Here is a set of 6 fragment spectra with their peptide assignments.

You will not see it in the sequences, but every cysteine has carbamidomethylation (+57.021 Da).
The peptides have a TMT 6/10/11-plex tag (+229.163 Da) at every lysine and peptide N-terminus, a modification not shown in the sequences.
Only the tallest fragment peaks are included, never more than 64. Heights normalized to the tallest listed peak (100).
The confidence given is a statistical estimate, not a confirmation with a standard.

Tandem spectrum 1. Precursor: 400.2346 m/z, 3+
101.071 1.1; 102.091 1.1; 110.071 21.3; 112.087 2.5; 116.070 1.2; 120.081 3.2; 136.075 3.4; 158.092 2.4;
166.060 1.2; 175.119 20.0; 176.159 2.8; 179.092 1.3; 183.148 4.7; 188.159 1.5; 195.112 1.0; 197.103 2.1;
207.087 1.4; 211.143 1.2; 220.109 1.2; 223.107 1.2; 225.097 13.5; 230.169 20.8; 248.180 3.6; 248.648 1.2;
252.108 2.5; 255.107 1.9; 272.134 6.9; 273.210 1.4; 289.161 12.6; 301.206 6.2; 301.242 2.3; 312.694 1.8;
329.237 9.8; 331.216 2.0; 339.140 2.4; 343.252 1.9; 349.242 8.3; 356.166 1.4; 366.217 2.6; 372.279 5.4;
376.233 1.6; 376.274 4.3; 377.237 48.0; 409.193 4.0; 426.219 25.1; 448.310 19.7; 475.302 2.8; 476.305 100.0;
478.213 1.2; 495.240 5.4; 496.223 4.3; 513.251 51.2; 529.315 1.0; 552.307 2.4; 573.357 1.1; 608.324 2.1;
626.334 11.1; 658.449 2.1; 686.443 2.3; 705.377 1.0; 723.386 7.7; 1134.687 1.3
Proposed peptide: FVPLSHNR (confidence 99%)
Fragment matches:
476.305 b2
513.251 y4
377.237 b1
426.219 y3
110.071 imm H
230.169 cleaved tag
175.119 y1
448.310 a2
225.097 internal-SH
289.161 y2
626.334 y5
349.242 a1
723.386 y6
272.134 y2-NH3
495.240 y4-H2O
183.148 internal-PL-CO
496.223 y4-NH3
409.193 y3-NH3
120.081 imm F
252.108 internal-HN
112.087 imm R-NH3
339.140 internal-SHN
158.092 y1-NH3
686.443 b4
197.103 internal-SH-CO
658.449 a4
608.324 y5-H2O
207.087 internal-SH-H2O
211.143 internal-PL
573.357 b3
705.377 y6-H2O

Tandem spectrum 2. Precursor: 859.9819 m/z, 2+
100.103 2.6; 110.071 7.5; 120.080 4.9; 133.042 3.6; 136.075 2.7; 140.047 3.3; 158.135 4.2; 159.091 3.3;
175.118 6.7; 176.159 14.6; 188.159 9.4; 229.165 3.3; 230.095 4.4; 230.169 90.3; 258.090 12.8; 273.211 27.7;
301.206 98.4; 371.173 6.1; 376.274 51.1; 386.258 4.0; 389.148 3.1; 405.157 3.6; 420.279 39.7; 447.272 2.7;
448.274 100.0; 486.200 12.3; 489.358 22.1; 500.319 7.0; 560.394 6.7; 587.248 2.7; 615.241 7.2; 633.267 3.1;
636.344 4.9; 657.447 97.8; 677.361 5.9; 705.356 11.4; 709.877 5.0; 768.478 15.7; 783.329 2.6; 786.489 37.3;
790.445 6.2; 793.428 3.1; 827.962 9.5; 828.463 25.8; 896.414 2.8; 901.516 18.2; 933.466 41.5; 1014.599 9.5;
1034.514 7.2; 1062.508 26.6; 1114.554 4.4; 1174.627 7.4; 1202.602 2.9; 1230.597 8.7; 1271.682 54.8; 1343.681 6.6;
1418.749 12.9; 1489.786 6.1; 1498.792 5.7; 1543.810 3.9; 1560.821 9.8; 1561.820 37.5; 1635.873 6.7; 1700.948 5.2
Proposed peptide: AFPCLDEPALK (confidence 99%)
Fragment matches:
448.274 b2
301.206 b1
657.447 y4
230.169 cleaved tag
1271.682 y9
376.274 y1
933.466 b6
420.279 a2
786.489 y5
273.211 a1
1062.508 b7
489.358 y2
901.516 y6
768.478 y5-H2O
1418.749 y10
258.090 internal-PC
486.200 internal-PCLD
705.356 b4
1014.599 y7
1230.597 b9
1174.627 y8
1034.514 a7
615.241 internal-PCLDE
560.394 y3
1343.681 b10
371.173 internal-PCL
677.361 a4
709.877 y10^2+
636.344 y9^2+
120.080 imm F
230.095 internal-PC-CO
405.157 internal-FPC
133.042 imm C(cam)
389.148 internal-CLD
1202.602 a9

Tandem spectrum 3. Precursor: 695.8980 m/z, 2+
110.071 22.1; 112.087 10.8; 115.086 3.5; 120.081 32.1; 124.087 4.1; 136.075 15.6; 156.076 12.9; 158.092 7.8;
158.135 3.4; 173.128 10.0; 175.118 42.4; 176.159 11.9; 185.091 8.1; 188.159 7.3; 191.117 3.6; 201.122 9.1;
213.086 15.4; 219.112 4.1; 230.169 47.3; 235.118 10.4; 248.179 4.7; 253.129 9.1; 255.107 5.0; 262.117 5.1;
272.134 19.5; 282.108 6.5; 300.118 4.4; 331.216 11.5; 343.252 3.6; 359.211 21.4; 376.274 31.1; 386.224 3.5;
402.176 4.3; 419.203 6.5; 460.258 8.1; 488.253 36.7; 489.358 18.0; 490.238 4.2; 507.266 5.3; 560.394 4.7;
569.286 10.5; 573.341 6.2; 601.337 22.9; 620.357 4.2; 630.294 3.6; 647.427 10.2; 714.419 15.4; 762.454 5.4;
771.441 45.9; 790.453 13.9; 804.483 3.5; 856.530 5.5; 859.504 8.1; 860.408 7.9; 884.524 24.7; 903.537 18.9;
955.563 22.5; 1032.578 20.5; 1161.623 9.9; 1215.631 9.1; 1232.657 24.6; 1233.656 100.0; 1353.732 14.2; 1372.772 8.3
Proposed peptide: EEILGIAFNR (confidence 99%)
Fragment matches:
230.169 cleaved tag
771.441 b5
175.118 y1
488.253 b2
120.081 imm F
884.524 b6
601.337 b3
955.563 b7
359.211 b1
1032.578 y9
272.134 y2-NH3
903.537 y8
714.419 b4
790.453 y7
331.216 a1
112.087 imm R-NH3
460.258 a2
158.092 y1-NH3
419.203 y3-NH3
573.341 a3
856.530 a6
507.266 y4
262.117 internal-FN
490.238 y4-NH3
219.112 internal-AF
191.117 internal-AF-CO

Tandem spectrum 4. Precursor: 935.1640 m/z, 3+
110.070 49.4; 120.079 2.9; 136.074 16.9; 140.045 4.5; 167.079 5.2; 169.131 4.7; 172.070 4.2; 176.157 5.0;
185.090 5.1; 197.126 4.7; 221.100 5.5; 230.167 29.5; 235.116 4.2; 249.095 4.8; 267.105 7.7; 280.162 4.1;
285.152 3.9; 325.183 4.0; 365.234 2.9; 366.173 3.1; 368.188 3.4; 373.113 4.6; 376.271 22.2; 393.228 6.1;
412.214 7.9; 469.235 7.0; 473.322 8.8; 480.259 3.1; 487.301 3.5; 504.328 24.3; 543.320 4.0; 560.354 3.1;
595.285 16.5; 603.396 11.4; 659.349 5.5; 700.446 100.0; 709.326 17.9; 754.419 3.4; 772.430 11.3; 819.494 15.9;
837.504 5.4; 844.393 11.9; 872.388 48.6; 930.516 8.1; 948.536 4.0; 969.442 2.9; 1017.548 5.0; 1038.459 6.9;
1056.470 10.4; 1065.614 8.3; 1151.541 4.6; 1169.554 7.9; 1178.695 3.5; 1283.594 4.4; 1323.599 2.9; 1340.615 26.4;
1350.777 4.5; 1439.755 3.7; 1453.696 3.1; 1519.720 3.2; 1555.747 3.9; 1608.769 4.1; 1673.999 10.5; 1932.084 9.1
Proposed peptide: YSDNYPSLNGITALVEHPVQK (confidence 99%)
Fragment matches:
700.446 y4
110.070 imm H
872.388 b5
230.167 cleaved tag
1340.615 b10
504.328 y2
376.271 y1
709.326 b4
136.074 imm Y
595.285 b3
844.393 a5
603.396 y3
1056.470 b7
1932.084 y16
1065.614 y7
412.214 internal-PSLN
1169.554 b8
267.105 internal-EH
469.235 internal-PSLNG
1038.459 b7-H2O
393.228 b1
837.504 y5
167.079 internal-PS-H2O
185.090 internal-PS
249.095 internal-EH-H2O
197.126 internal-PV
169.131 internal-PV-CO
1151.541 b8-H2O
1350.777 y10
1283.594 b9
235.116 internal-HP
172.070 internal-NG
325.183 internal-PVQ
948.536 y6-H2O
285.152 internal-LNG
487.301 y2-NH3
1178.695 y8
1453.696 b11
480.259 b2
366.173 internal-VEH
969.442 b6
1323.599 b10-NH3
365.234 a1

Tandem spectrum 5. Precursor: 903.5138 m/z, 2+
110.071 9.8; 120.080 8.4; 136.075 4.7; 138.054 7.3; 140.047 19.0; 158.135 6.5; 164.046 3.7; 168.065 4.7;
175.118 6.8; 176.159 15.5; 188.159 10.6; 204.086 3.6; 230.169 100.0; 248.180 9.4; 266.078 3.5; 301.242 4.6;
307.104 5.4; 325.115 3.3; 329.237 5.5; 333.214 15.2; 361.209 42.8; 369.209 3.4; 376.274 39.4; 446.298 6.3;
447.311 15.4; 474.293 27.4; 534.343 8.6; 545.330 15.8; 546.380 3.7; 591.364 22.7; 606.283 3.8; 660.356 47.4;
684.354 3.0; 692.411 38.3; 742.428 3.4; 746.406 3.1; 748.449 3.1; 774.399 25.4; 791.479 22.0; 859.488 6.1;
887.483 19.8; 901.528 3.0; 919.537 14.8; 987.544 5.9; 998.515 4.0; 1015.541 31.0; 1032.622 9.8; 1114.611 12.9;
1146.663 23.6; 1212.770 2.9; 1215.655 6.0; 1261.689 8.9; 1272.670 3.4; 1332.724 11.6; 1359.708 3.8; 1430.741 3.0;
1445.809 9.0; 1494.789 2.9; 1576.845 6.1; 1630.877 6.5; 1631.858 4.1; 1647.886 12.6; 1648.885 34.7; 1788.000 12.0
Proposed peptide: MLADNLQVTGSAK (confidence 99%)
Fragment matches:
230.169 cleaved tag
660.356 b4
361.209 b1
376.274 y1
692.411 y5
1015.541 b7
474.293 b2
774.399 b5
1146.663 y9
591.364 y4
791.479 y6
887.483 b6
545.330 b3
447.311 y2
333.214 a1
919.537 y7
1114.611 b8
1332.724 y11
1032.622 y8
1445.809 y12
1261.689 y10
534.343 y3
446.298 a2
859.488 a6
1215.655 b9
987.544 a7
998.515 b7-NH3
1359.708 b11
1272.670 b10
746.406 a5
1430.741 b12
901.528 y7-H2O

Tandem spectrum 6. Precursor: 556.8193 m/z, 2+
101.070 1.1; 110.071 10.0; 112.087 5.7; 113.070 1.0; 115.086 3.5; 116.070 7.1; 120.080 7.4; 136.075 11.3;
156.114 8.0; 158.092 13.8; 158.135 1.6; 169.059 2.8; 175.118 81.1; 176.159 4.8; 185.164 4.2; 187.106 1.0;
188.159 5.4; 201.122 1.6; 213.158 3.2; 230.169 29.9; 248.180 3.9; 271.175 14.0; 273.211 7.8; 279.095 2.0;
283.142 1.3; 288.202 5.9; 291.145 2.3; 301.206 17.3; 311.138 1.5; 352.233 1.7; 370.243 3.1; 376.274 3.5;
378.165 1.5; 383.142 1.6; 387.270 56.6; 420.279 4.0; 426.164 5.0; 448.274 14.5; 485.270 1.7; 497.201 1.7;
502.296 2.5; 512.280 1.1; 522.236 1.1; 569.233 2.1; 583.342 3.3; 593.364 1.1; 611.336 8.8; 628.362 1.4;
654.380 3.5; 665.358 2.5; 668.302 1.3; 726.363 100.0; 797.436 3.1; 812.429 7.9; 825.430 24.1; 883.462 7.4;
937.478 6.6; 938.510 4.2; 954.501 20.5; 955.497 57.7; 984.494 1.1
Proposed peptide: AFYDVLR (confidence 99%)
Fragment matches:
726.363 b4
175.118 y1
387.270 y3
230.169 cleaved tag
825.430 b5
301.206 b1
448.274 b2
271.175 y2-NH3
158.092 y1-NH3
136.075 imm Y
611.336 b3
812.429 y6
273.211 a1
120.080 imm F
288.202 y2
112.087 imm R-NH3
426.164 internal-FYD
185.164 internal-VL-CO
938.510 b6
420.279 a2
583.342 a3
213.158 internal-VL
797.436 a5
370.243 y3-NH3
665.358 y5
502.296 y4
279.095 internal-YD
485.270 y4-NH3
378.165 internal-YDV
311.138 internal-FY
283.142 internal-FY-CO

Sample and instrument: The material is from Nematostella vectensis. The study defines the extracellular matrix proteome (matrisome) of the sea anemone Nematostella vectensis and how it changes across life stages. Decellularized mesoglea from planula larvae (3 dpf), primary polyps (10 dpf) and adults was analysed in biological triplicates by TMT9plex quantitative proteomics with high pH fractionation. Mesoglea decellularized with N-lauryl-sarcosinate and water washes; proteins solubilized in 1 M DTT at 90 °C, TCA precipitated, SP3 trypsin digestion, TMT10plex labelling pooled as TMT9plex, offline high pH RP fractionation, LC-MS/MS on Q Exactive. Enzyme used for proteolysis: trypsin. Measurements were performed with Q Exactive as the instrument.